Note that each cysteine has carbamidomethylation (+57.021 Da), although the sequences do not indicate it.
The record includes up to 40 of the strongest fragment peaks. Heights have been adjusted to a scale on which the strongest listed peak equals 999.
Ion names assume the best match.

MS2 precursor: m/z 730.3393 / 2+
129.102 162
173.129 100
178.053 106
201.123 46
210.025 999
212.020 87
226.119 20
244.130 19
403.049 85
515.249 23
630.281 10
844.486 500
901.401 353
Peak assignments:
ion	m/z
a2	173.129
b2	201.123
y8 2+	515.249
y10 2+	630.281
y7	901.401
Putative peptide: SLDDKPEYSYSR
Est. probability: 0.90
Modified residues: none | Matched intensity: 21% | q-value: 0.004 | Source protein: Cystathionine gamma-synthase (PP_4594, Q88E72) | Species: Pseudomonas putida | Observed mass: 1458.664 Da

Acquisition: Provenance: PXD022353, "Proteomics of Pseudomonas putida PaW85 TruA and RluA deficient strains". Sample species: Pseudomonas putida KT2440. Conditions of this sample: strain: PaW85 (KT2440 isogenic); material: whole cells; genotype: wild type; medium: M9 glucose + casamino acids; time: mid-log phase. Cleaved with trypsin. Acquisition was done on LTQ Orbitrap XL.